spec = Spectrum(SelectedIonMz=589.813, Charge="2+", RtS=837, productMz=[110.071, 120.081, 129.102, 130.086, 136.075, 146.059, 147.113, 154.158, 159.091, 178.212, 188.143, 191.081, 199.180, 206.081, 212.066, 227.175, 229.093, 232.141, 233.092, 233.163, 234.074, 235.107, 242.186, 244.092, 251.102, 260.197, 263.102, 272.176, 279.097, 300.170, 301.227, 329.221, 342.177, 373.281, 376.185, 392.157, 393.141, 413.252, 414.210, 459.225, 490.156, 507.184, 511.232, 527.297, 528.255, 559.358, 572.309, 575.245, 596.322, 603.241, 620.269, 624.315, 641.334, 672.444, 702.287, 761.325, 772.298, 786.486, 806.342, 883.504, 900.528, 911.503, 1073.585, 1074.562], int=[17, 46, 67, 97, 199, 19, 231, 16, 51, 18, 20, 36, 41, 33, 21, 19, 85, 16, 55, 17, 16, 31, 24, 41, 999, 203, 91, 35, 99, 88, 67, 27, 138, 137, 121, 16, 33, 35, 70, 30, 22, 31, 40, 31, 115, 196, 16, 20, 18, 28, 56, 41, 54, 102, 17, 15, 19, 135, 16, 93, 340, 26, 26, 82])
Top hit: DYNNLWIIK, probability 0.99
Modifications: none | Intensity explained: 78% | Cleavages seen: 7 of 8 | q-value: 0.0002 | Neutral mass: 1177.611 Da | Order taken from the database: D1-Y2
Fragment assignments: y1-18 at 129.102, y1-17 at 130.086, Imm-Y at 136.075, y1 at 147.113, Imm-W at 159.091, int(II-28) at 199.180, int(II) at 227.175, int(NN) at 229.093, y2-18 at 242.186, a2 at 251.102, y2 at 260.197, int(LW-28) at 272.176, b2 at 279.097, int(LW) at 300.170, int(NNL) at 342.177, y3 at 373.281, int(YNN) at 392.157, b3 at 393.141, int(LWI) at 413.252, int(NLW) at 414.210, b4-17 at 490.156, b4 at 507.184, int(NLWI) at 527.297, int(NNLW) at 528.255, y4 at 559.358, b5-17 at 603.241, b5 at 620.269, y5 at 672.444, y6 at 786.486, b6 at 806.342, y7-17 at 883.504, y7 at 900.528

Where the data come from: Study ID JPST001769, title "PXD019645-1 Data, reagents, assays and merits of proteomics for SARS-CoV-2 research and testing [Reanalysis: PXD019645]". Digestion was done with trypsin. Spectra were acquired on Orbitrap Fusion Lumos.